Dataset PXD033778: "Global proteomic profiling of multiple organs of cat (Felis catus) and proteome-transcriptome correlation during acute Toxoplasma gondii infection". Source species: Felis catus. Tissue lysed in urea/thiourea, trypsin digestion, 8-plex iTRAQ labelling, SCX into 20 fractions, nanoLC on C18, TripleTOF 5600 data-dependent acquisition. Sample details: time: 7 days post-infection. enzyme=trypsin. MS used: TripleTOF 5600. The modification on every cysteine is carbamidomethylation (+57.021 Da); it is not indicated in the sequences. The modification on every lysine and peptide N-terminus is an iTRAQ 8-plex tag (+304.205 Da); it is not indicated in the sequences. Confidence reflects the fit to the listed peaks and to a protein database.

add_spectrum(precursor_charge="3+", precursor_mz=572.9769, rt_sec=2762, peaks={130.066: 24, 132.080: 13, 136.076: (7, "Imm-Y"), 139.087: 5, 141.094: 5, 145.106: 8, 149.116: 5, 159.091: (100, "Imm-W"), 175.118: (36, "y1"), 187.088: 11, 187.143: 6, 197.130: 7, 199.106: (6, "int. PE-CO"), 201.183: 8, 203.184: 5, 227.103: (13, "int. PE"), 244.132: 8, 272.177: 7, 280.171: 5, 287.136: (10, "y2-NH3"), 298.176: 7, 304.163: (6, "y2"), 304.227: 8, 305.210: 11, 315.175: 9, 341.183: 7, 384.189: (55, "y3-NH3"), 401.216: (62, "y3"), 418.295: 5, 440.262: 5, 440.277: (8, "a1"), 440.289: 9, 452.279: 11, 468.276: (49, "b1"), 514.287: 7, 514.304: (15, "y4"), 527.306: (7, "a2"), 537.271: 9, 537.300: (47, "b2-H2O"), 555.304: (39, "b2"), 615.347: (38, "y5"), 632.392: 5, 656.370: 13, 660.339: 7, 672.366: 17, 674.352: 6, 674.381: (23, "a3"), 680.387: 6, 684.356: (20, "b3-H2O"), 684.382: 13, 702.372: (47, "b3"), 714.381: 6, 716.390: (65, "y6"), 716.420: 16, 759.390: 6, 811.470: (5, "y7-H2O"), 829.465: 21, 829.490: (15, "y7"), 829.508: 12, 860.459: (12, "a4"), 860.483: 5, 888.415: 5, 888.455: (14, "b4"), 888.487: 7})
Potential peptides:
#1 YSFWLTTIPER	99%
Formula: C75[13C]7H121N18[15N]O21
Share of listed intensity explained: 67%
Bonds covered: 10 of 10
Protein match: Collagen IV NC1 domain-containing protein (COL4A2, A0ABI7WGK8)
Residues: 1672-1682
Species: Felis catus